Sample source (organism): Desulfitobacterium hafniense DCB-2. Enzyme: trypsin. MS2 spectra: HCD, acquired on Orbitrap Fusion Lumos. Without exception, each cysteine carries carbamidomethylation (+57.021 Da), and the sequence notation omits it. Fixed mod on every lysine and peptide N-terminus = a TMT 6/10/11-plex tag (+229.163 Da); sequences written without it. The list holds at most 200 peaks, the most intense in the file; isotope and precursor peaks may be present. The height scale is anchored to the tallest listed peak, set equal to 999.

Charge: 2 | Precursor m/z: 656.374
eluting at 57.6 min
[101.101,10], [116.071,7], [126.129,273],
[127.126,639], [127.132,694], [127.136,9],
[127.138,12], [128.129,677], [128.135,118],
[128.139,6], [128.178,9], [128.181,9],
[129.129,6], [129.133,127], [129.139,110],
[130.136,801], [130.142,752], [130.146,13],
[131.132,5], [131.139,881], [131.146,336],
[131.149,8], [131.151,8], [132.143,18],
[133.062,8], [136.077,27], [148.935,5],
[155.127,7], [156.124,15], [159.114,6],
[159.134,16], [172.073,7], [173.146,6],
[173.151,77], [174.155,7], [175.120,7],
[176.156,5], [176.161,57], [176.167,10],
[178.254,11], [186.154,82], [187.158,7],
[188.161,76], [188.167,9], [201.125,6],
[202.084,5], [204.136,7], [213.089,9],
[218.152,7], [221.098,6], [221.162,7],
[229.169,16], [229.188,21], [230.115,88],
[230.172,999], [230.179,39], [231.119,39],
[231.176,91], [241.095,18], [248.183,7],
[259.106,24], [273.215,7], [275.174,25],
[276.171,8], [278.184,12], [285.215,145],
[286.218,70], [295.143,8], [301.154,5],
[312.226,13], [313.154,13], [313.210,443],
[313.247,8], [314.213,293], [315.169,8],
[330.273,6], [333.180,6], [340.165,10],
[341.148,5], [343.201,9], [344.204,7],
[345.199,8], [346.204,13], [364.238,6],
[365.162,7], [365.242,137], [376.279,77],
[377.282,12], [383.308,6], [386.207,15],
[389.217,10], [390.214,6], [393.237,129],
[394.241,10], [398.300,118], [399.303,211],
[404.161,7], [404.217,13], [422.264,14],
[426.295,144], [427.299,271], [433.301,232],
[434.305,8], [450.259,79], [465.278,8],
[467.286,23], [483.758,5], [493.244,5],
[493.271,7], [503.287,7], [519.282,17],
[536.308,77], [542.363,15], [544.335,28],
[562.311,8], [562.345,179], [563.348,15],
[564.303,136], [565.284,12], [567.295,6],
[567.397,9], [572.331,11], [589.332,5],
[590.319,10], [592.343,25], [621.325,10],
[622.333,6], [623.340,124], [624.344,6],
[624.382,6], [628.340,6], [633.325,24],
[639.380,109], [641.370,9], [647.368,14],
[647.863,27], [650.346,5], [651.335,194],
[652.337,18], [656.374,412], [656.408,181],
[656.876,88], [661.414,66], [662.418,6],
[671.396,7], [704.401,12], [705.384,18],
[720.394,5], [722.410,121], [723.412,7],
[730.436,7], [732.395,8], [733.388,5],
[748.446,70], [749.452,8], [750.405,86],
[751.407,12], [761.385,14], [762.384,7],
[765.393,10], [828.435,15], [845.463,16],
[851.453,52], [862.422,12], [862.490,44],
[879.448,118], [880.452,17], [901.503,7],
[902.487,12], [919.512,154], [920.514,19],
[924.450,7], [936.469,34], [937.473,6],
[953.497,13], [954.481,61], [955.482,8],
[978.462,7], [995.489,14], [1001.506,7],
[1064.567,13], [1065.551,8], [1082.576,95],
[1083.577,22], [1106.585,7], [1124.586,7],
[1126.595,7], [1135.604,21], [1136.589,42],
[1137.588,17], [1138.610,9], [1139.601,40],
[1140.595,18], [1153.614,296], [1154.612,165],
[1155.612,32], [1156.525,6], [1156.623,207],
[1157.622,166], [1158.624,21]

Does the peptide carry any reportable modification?
None to report.

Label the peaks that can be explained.
y1 +K	376.279
y2 +G	433.301
y3 +E	562.345
y4 +V	661.414
y5 +S	748.446
y6 +N	862.490
y7 +G	919.512
b1 +Y	393.237
b2 +G	450.259
b3 +N	564.303
b4 +S	651.335
b5 +V	750.405
b6 +E	879.448
b7 +G	936.469
y3-H2O	544.335
y5-H2O	730.436
y6-NH3	845.463
y7-H2O	901.503
y7-NH3	902.487
b4-H2O	633.325
b5-H2O	732.395
b6-NH3	862.422
a1	365.242
a2	422.264
a3	536.308
a4	623.340
a5	722.410
a6	851.453
precursor-H2O^2+	647.368
precursor-NH3^2+	647.863
precursor^2+	656.374
internal GNS-H2O	241.095
internal GNS	259.106
internal NSV	301.154
imm. Y	136.077
intact tag	230.172
reporter	126.129
reporter	127.126
reporter	127.132
reporter	127.136
reporter	127.138
reporter	128.129
reporter	128.135
reporter	128.139
reporter	129.129
reporter	129.133
reporter	129.139
reporter	130.136
reporter	130.142
reporter	130.146
reporter	131.132
reporter	131.139
reporter	131.146
reporter	131.149
reporter	131.151
intact tag isotope	231.176
y1 isotope	377.282
b1 isotope	394.241
y2 isotope	434.305
y3 isotope	563.348
a4 isotope	624.344
b4 isotope	652.337
precursor^2+ isotope	656.876
y4 isotope	662.418
a5 isotope	723.412
y5 isotope	749.452
b5 isotope	751.407
b6 isotope	880.452
y7 isotope	920.514
b7 isotope	937.473

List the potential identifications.
YGNSVEGK, confident

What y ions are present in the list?
y1, y2, y3, y4, y5, y6 and y7.

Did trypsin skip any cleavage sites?
No.

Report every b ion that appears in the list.
b1, b2, b3, b4, b5, b6 and b7.